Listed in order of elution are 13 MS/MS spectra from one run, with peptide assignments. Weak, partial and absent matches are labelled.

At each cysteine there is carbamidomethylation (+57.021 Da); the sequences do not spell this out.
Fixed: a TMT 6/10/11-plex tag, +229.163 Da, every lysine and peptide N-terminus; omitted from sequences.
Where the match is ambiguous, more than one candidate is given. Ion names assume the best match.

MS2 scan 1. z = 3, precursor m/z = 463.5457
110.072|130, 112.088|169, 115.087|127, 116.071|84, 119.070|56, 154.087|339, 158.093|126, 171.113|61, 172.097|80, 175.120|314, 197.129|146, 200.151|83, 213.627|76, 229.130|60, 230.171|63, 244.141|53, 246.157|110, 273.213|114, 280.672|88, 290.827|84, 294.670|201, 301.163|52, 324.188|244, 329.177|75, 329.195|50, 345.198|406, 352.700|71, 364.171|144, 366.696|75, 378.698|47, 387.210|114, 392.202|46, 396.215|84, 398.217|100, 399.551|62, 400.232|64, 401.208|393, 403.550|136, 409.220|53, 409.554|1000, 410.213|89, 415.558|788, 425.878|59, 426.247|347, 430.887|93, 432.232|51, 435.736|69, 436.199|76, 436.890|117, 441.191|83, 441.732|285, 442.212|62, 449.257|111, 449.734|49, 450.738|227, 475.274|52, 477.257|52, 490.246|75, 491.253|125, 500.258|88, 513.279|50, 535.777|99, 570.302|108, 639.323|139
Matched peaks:
b1	345.20
b6-H3PO4 2+	401.21
y4-CH4SO	426.25
y1	175.12
b3 2+	294.67
Imm-R-NH3	112.09
y1-NH3	158.09
y2	246.16
precursor-H3PO4 3+	430.89
b6-H2O 2+	441.19
b4-H2O 2+	329.18
y4	490.25
b5 2+	366.70
cleaved tag	230.17
precursor-CH4SO 3+	442.21
y2-NH3	229.13
int. RSG	301.16
b2	432.23
y3-CH4SO	329.20
b7-H3PO4 2+	449.73
Call: DSRSGS(+79.97)PM(+15.99)AR
Conf.: very likely, 95%
Lower-ranked matches: none
Species: Mus musculus
Stretches of unproven order: S4-G5, P7-M8

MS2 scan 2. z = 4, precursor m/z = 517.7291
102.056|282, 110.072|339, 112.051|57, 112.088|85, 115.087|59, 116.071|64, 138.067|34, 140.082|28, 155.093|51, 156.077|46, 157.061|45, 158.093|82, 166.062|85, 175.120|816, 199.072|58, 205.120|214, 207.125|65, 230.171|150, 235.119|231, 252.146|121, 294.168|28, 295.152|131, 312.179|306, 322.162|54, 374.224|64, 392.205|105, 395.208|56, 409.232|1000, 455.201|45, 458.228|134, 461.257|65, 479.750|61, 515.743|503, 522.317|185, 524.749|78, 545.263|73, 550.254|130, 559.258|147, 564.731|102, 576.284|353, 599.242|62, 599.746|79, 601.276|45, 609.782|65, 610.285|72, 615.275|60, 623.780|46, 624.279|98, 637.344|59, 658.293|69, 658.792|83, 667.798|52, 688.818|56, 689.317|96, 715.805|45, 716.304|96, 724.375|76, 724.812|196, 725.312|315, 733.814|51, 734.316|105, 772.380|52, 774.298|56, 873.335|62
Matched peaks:
y3	409.23
y1	175.12
b9-H3PO4 2+	515.74
b4	576.28
Imm-H	110.07
b13-H3PO4 2+ 13C	725.31
y2	312.18
Imm-E	102.06
int. PH	235.12
y3 2+	205.12
b13-H3PO4 2+	724.81
y4	522.32
cleaved tag	230.17
b10-H3PO4 2+	559.26
b8-H3PO4 2+	458.23
y2-NH3	295.15
y3-NH3	392.21
b9 2+	564.73
Imm-R-NH3	112.09
y1-NH3	158.09
b10-H2O 2+ 13C	599.75
y6	724.38
b3	461.26
int. PH-CO	207.13
b2	374.22
b10-H2O 2+	599.24
y5	637.34
b6 2+	395.21
b6-NH3	772.38
b11-H3PO4 2+	623.78
y2-H2O	294.17
Call: GSSDGRGS(+79.97)DSESDLPHR
Conf.: very likely, 95%
Lower-ranked matches: none
Species: Mus musculus
Stretches of unproven order: G1-S2, G5-R6, G7-D9, S10-E11

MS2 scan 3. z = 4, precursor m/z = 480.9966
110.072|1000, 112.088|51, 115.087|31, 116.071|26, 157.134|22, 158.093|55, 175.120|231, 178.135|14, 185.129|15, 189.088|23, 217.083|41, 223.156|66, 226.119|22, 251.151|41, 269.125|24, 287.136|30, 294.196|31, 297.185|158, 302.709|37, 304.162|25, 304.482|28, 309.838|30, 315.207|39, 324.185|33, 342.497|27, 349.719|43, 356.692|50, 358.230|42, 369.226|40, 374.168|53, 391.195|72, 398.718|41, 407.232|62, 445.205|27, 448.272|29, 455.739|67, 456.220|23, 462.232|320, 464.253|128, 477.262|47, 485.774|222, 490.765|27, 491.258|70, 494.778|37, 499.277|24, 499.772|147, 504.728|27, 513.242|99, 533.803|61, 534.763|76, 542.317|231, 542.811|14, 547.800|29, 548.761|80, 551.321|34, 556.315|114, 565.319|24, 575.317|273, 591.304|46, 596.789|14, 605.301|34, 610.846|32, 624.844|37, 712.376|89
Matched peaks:
Imm-H	110.07
y4	462.23
y5	575.32
y1	175.12
b7-H3PO4 2+	499.77
b6-H3PO4 2+	464.25
b8-H3PO4 2+	556.32
b6 2+	513.24
y6	712.38
b7 2+	548.76
y3	391.20
int. LH-CO	223.16
b5-H3PO4 2+	407.23
y1-NH3	158.09
y3-NH3	374.17
Imm-R-NH3	112.09
y6 2+	356.69
b4-H3PO4 2+	349.72
int. SE	217.08
int. LH	251.15
b3 2+	315.21
b9-H3PO4 2+	624.84
b8 2+	605.30
y2-NH3	287.14
b5 3+	304.48
b6-NH3 2+	504.73
y4-NH3	445.21
b6 3+	342.50
y2	304.16
int. SE-CO	189.09
b5 2+	456.22
int. AL-CO	157.13
int. AL	185.13
b8-NH3 2+	596.79
Call: RSRS(+79.97)DNALHLASER
Conf.: likely, 80%
Lower-ranked matches: RS(+79.97)RSDNALHLASER (long shot, 20%)
Species: Mus musculus

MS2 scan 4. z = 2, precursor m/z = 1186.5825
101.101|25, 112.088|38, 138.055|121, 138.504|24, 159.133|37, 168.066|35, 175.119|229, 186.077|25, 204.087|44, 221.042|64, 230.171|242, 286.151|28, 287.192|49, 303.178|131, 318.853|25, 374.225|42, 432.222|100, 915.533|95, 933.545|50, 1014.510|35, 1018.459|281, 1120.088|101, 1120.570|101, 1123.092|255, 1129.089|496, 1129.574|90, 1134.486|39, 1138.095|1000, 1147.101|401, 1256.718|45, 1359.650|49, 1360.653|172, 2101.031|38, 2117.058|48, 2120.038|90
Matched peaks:
y8	1018.46
cleaved tag	230.17
y1	175.12
y2	303.18
y3	432.22
b5-H3PO4	915.53
b1	287.19
y11	1359.65
b8-H3PO4	1256.72
b2	374.23
Imm-R-NH3	112.09
y2-NH3	286.15
Call: GSS(+79.97)KDLLDNQSQEEQR
Conf.: very likely, 85%
Lower-ranked matches: none
Species: Mus musculus
Stretches of unproven order: S3-D5, L6-D8, N9-E13

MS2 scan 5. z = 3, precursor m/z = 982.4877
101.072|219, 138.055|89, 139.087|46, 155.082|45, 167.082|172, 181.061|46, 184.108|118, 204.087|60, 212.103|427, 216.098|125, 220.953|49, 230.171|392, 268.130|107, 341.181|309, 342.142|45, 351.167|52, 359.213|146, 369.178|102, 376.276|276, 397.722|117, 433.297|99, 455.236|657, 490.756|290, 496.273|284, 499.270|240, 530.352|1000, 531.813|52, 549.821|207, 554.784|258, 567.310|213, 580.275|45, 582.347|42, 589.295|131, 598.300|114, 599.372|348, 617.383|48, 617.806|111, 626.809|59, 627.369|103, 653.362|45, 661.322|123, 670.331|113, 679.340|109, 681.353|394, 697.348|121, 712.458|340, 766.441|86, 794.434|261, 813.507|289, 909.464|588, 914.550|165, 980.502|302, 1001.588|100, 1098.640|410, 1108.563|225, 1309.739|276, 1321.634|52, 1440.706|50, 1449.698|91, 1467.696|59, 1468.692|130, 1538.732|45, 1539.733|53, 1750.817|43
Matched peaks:
y3	530.35
b6 2+	455.24
b6	909.46
int. PN	212.10
y9-H3PO4	1098.64
b4	681.35
cleaved tag	230.17
y4-H3PO4	599.37
y5-H3PO4	712.46
b4 2+	341.18
b7	980.50
b7 2+	490.76
y6-H3PO4	813.51
b2	496.27
y1	376.28
y11-H3PO4	1309.74
b5	794.43
b8 2+	554.78
b8	1108.56
Imm-Q	101.07
b3	567.31
y9-H3PO4 2+	549.82
y7-H3PO4	914.55
b1	359.21
b9-H2O 2+	589.30
int. QS	216.10
b11-H2O 2+	661.32
y4	697.35
int. PN-CO	184.11
b5 2+	397.72
b9 2+	598.30
b11 2+	670.33
b10-H2O 2+	617.81
y4-H2O	679.34
y8-H3PO4	1001.59
y2	433.30
b12-H2O	1449.70
a5	766.44
b10 2+	626.81
b12	1467.70
b13 13C	1539.73
b11-H2O	1321.63
a4	653.36
b13	1538.73
int. PG	155.08
Call: EHANIDAQSGSQAPNPSTTIS(+79.97)PGK
Conf.: near certain, 99%
Lower-ranked matches: none
Species: Mus musculus
Stretches of unproven order: P14-I20

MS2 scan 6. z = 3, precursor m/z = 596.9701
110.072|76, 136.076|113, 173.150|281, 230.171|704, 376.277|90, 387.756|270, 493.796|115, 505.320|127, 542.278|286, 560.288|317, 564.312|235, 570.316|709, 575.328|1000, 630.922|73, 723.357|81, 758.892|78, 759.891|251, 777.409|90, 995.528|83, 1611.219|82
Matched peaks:
y7 2+	575.33
cleaved tag	230.17
b3-H3PO4	542.28
y4 2+	387.76
precursor-H3PO4 3+	564.31
y2	505.32
y6 2+	493.80
Imm-Y	136.08
y1	376.28
Call: S(+79.97)QDYPDRLEK
Conf.: very likely, 90%
Lower-ranked matches: SQDY(+79.97)PDRLEK (long shot, 10%)
Species: Mus musculus
Stretches of unproven order: S1-D3, P5-D6, R7-L8

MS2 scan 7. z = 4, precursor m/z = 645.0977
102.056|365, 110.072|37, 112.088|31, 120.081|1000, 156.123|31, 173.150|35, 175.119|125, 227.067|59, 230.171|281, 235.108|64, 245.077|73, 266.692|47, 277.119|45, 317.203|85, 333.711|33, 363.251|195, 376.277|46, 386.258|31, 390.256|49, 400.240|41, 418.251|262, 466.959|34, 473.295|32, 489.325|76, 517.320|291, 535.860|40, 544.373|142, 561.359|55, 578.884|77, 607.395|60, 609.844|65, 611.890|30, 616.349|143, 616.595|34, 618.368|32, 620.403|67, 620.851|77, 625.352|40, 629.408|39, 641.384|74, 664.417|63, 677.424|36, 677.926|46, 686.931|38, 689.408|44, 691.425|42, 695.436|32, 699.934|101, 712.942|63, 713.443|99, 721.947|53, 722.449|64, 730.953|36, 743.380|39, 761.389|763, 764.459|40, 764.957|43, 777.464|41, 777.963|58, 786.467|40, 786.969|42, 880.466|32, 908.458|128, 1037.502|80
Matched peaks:
Imm-F	120.08
b5	761.39
Imm-E	102.06
b3	517.32
cleaved tag	230.17
b2	418.25
y5 3+	363.25
y5 2+	544.37
b6	908.46
y1	175.12
b1	317.20
b7	1037.50
y6-H3PO4 2+	578.88
a3	489.33
int. ED	245.08
y9-H3PO4 2+ 13C	722.45
int. ED-H2O	227.07
y9-H3PO4 2+	721.95
a2	390.26
y2 2+	266.69
int. FE	277.12
y10-H3PO4 2+ 13C	786.97
b2-H2O	400.24
y5-NH3 2+	535.86
y10-H3PO4 2+	786.47
y7-H3PO4 2+	629.41
b5-H2O	743.38
a6	880.47
Imm-R-NH3	112.09
Call: STVEDFEANTS(+79.97)PTKKR
Conf.: near certain, 98%
Lower-ranked matches: none
Species: Mus musculus
Stretches of unproven order: E4-D5, A8-S11, P12-K14

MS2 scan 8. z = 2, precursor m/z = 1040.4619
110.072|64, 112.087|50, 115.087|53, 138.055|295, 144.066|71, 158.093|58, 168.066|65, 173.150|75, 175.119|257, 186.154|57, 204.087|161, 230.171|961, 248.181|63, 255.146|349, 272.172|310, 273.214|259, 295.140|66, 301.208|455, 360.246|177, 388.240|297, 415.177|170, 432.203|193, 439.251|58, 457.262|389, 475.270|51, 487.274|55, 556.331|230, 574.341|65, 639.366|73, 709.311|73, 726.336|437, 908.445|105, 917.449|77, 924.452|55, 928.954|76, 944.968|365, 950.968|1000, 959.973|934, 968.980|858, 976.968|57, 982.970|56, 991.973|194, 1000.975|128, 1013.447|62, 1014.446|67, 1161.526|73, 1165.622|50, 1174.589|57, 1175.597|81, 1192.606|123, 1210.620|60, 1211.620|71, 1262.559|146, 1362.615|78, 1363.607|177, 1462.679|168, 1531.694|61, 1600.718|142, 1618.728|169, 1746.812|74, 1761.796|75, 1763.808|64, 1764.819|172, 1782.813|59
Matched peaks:
cleaved tag	230.17
b1	301.21
y6-CH4SO	726.34
b3-H2O	457.26
y2-NH3	255.15
y2	272.17
b2	388.24
a1	273.21
y1	175.12
b4-H2O	556.33
y3	432.20
a2	360.25
y3-NH3	415.18
b10-H3PO4	1192.61
y9-CH4SO 13C	1014.45
b4	574.34
y9-CH4SO	1013.45
y1-NH3	158.09
b3	475.27
Imm-R-NH3	112.09
Call: ASSVT(+79.97)TFTGEPNM(+15.99)CPR
Conf.: likely, 70%
Lower-ranked matches: ASSVTT(+79.97)FTGEPNM(+15.99)CPR (long shot, 25%)
Species: Mus musculus

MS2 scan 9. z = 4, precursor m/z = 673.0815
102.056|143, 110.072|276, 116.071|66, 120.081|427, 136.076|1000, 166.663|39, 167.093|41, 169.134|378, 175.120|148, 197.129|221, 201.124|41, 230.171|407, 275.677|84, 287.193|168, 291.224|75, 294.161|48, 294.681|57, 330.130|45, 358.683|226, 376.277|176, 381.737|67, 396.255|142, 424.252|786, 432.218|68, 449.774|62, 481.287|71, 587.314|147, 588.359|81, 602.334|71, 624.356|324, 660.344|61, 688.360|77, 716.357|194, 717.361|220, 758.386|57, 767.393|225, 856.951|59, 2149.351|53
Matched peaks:
Imm-Y	136.08
b2	424.25
Imm-F	120.08
cleaved tag	230.17
int. PV-CO	169.13
Imm-H	110.07
b4 2+	358.68
int. PV	197.13
y11-H3PO4 2+	717.36
b4	716.36
b1	287.19
y1	175.12
b3	587.31
Imm-E	102.06
a2	396.26
int. TKE	588.36
a4	688.36
y9-H3PO4 2+	602.33
b5 2+	432.22
y4 2+	381.74
b3 2+	294.16
int. VDD	330.13
Call: GHYEFPVVDDLS(+79.97)SGDTKER
Conf.: toss-up, 55%
Lower-ranked matches: GHYEFPVVDDLSS(+79.97)GDTKER (toss-up, 40%); GHYEFPVVDDLSSGDT(+79.97)KER (long shot, 5%)

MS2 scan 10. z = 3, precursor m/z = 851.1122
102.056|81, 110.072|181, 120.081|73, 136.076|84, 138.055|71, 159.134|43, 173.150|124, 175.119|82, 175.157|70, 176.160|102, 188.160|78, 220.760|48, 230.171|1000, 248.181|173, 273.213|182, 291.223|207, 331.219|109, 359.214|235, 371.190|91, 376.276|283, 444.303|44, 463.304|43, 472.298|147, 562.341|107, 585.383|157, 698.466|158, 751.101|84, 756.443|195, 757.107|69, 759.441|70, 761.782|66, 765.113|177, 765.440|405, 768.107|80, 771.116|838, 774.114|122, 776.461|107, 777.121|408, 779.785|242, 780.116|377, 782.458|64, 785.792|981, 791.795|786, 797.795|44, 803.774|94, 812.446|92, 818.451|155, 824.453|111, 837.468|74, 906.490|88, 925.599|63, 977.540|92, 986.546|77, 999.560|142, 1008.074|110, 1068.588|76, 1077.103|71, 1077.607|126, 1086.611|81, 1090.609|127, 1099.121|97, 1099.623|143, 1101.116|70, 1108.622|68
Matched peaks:
cleaved tag	230.17
y1	376.28
b1	359.21
b4	698.47
b3	585.38
precursor-H3PO4 3+	818.45
b2	472.30
a1	331.22
y3	562.34
y6-H3PO4	906.49
Imm-E	102.06
y5	837.47
Imm-F	120.08
b6	925.60
a2	444.30
b6 2+	463.30
Call: ELLLARPTS(+79.97)RTS(+79.97)FQGEK
Conf.: long shot, 35%
Lower-ranked matches: ELLLARPTSRT(+79.97)S(+79.97)FQGEK (long shot, 25%); ELLLARPT(+79.97)SRTS(+79.97)FQGEK (long shot, 20%); ELLLARPT(+79.97)S(+79.97)RTSFQGEK (long shot, 10%)
Species: Mus musculus

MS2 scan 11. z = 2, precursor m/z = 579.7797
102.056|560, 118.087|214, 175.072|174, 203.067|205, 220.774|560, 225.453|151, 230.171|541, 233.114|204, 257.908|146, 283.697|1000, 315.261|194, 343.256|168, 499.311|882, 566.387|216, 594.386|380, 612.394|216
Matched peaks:
b3-H3PO4	499.31
Imm-E	102.06
cleaved tag	230.17
b4-H3PO4	612.39
y1	118.09
y2	233.11
a1	315.26
b1	343.26
Call: LSS(+79.97)IESDV
Conf.: toss-up, 55%
Lower-ranked matches: LS(+79.97)SIESDV (long shot, 30%); LSSIES(+79.97)DV (long shot, 10%)
Species: Mus musculus

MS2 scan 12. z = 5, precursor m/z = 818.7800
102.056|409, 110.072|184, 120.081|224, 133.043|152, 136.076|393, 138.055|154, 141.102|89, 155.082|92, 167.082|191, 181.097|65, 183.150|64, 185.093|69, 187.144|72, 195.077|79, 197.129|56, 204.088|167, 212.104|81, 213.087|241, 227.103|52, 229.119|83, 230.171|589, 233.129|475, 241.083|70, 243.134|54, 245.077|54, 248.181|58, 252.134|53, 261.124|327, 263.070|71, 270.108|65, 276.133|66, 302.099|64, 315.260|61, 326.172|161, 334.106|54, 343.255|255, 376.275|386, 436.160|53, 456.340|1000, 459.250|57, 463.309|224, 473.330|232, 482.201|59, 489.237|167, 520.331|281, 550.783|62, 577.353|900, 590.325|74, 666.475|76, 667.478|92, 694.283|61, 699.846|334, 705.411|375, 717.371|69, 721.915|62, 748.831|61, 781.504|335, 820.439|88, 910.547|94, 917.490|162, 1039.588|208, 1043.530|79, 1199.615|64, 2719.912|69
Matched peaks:
b2	456.34
y4	577.35
cleaved tag	230.17
int. PY-CO	233.13
Imm-E	102.06
Imm-Y	136.08
y1	376.28
y6	705.41
b5	781.50
y15-H3PO4 2+	699.85
int. PY	261.12
y3	520.33
b1	343.26
int. PD	213.09
y2	463.31
b7	1039.59
int. PYVE	489.24
y8	917.49
int. PLD	326.17
Imm-C(cam)	133.04
b6	910.55
int. PG	155.08
y7	820.44
int. LD	229.12
int. PGG	212.10
y10-H3PO4	1043.53
b4	666.48
int. M(+15.99)D	263.07
int. PD-CO	185.09
int. PDG	270.11
b8	1199.62
y11-H3PO4 2+	550.78
y15 2+	748.83
a1	315.26
y8 2+	459.25
int. LE	243.13
int. AM(+15.99)D	334.11
int. DE	245.08
int. EP	227.10
Call: LIPLDEECAM(+15.99)DETPYVETLEPGGSGGS(+79.97)PDGAGGSK
Conf.: near certain, 98%
Lower-ranked matches: none
Species: Mus musculus
Stretches of unproven order: P3-L4, A9-E20, P21-S27, G30-A31

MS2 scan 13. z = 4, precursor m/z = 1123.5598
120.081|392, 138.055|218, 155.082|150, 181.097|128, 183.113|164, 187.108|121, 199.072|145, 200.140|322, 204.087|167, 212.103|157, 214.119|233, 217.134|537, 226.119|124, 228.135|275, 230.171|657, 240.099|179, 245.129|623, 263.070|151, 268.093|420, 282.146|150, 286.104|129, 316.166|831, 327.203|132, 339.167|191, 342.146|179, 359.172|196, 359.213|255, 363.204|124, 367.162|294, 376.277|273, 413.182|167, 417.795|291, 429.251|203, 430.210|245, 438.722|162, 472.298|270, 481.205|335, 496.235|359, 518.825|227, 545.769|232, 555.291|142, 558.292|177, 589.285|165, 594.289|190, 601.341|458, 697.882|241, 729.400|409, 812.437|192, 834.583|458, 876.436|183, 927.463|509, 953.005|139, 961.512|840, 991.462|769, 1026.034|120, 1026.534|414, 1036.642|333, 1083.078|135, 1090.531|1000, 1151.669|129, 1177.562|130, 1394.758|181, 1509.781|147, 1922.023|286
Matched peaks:
b7	1090.53
y13 2+	961.51
int. PFA	316.17
b6	991.46
cleaved tag	230.17
int. PF	245.13
int. PF-CO	217.13
b6-CH4SO	927.46
b3	601.34
y3	834.58
b7-CH4SO	1026.53
b4	729.40
Imm-F	120.08
y5	1036.64
int. NI-CO	200.14
y3 2+	417.80
y13	1922.02
int. NI	228.14
y1	376.28
b2	472.30
b1	359.21
int. NPFA	430.21
y8 2+	697.88
int. VN	214.12
y5 2+	518.83
int. PFAL	429.25
int. NPF	359.17
b5-CH4SO	812.44
b5	876.44
y8	1394.76
int. PFALE	558.29
int. NP	212.10
int. M(+15.99)D	263.07
y9	1509.78
y13-NH3 2+	953.01
int. VNI	327.20
b8	1177.56
y6	1151.67
int. VS	187.11
y14 2+	1026.03
Call: ELEQM(+15.99)DVSS(+79.97)EVNIVNPFALEPTTLDNEDSDTKK
Conf.: near certain, 98%
Lower-ranked matches: none
Species: Mus musculus
Stretches of unproven order: S9-L19, P21-L24, N26-E27, S29-D30, T31-K32

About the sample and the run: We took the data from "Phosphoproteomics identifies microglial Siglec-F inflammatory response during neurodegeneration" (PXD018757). Taxonomy: Mus musculus. Recorded for this sample: method: TMT labelled, phosphopeptide enrichment, LC-MS/MS. Proteins were subjected to digestion with trypsin. The experiment used HCD for fragmentation.